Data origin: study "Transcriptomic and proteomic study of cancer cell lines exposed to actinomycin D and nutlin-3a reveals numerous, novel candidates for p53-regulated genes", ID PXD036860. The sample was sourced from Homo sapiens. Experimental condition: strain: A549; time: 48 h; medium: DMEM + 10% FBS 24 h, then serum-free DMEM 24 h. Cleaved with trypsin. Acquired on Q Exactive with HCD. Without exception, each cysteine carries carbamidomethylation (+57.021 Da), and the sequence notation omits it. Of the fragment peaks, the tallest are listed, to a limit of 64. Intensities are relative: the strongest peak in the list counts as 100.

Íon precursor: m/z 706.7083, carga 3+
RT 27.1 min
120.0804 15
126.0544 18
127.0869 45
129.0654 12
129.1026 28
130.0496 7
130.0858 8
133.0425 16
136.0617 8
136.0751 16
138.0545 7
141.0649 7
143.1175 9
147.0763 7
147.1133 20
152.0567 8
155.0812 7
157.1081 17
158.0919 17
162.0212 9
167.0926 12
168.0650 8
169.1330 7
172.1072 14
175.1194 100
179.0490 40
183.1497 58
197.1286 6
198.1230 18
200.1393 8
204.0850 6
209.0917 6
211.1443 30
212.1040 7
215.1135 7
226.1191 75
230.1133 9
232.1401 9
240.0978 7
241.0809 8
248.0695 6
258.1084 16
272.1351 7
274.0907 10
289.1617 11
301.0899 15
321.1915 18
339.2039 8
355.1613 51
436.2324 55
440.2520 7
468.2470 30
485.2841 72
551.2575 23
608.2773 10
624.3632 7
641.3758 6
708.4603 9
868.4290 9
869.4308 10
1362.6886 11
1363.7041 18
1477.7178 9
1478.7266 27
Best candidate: LPQEPGREQVVEDRPVGGR
Confidence: 0.99
Other contenders: none close
Molecular formula: C89H148N30O30
Calculated mass: 2117.0978 Da
Cleavages seen: 9 of 18
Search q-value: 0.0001
Precursor neutral mass: 2117.103 Da
Ions assigned: 157.1081 y1-H2O | 158.0919 y1-NH3 | 175.1194 y1 | 183.1497 a2 | 211.1443 b2 | 215.1135 y2-NH3 | 232.1401 y2 | 272.1351 y3-NH3 | 289.1617 y3 | 321.1915 y6(2+) | 339.2039 b3 | 355.1613 internal PQE | 440.2520 a4 | 468.2470 b4 | 485.2841 y5 | 624.3632 y6-NH3 | 641.3758 y6 | 868.4290 y8-NH3 | 1362.6886 b12 | 1477.7178 b13